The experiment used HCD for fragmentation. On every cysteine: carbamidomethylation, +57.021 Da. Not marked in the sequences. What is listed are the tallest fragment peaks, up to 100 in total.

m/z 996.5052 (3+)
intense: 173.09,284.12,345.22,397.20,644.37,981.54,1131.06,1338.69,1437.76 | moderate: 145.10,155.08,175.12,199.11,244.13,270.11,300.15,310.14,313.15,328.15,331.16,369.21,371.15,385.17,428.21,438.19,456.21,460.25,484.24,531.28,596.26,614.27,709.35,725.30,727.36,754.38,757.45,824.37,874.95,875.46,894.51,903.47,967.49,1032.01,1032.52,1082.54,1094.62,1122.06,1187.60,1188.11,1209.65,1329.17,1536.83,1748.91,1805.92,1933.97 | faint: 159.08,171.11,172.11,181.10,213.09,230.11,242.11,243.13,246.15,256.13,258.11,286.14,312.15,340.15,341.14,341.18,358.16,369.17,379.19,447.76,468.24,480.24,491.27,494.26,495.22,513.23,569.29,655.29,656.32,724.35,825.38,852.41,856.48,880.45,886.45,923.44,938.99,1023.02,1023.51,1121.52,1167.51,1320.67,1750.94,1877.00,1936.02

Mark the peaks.
145.10 a2, 155.08 b2-H2O, 159.08 internal-AS, 171.11 internal-VA, 173.09 b2, 175.12 y1, 181.10 internal-PT-H2O, 199.11 internal-PT, 213.09 internal-PD, 230.11 internal-AAS, 242.11 internal-SPG, 243.13 internal-EL, 244.13 b3, 246.15 y2, 256.13 internal-ASP, 258.11 internal-EGA, 270.11 internal-GPD, 284.12 internal-PGE, 286.14 internal-ADV, 300.15 internal-GEL, 310.14 internal-PTE-H2O, 312.15 internal-PDV, 313.15 b4-H2O, 328.15 internal-PTE, 331.16 b4, 340.15 internal-EDI-H2O, 341.14 internal-AGPD, 345.22 y3, 358.16 internal-EDI, 369.17 internal-GPDV, 371.15 internal-SPGE, 385.17 internal-PTEG, 397.20 internal-PGEL, 428.21 b5, 447.76 y8++, 456.21 internal-PTEGA, 460.25 y4, 491.27 y9++, 494.26 internal-PGELP, 513.23 internal-PTEGAG, 531.28 y5, 596.26 b7-H2O, 614.27 b7, 644.37 y6, 655.29 internal-PDVVED, 709.35 b8-H2O, 727.36 b8, 757.45 y7, 874.95 y16++, 875.46 y16++ 13C, 894.51 y8, 903.47 y17++, 938.99 y18++, 967.49 y19++, 981.54 y9, 1023.02 y20-H2O++, 1023.51 y20-NH3++, 1032.01 y20++, 1032.52 y20++ 13C, 1082.54 y21++, 1094.62 y10, 1122.06 y22-H2O++, 1131.06 y22++, 1187.60 y23++, 1188.11 y23++ 13C, 1209.65 y11, 1320.67 y12-H2O, 1329.17 y26++, 1338.69 y12, 1437.76 y13, 1536.83 y14, 1748.91 y16, 1805.92 y17, 1933.97 y19

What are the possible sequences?
TAASPGELPTEGAGPDVVEDISHLLADVAR (prob. 0.99)